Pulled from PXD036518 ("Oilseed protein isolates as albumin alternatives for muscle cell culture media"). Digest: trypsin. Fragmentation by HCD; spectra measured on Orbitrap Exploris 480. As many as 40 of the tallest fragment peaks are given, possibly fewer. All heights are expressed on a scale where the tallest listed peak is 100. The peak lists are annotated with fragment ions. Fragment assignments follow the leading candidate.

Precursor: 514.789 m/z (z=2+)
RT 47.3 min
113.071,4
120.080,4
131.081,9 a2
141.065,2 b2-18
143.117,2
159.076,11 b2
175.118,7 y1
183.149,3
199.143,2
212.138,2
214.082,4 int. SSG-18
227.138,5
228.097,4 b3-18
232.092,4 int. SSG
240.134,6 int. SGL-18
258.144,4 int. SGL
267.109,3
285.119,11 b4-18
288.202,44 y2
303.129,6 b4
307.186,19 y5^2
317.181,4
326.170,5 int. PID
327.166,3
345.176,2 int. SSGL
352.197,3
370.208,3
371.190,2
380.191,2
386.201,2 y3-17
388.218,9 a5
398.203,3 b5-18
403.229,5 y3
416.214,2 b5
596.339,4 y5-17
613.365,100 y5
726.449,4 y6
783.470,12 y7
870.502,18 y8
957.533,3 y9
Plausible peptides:
1. ASSGLPIDLR, probability 99%
Chemical formula: C44H77N13O15
Calculated mass: 1027.5662 Da
Matched intensity: 88%
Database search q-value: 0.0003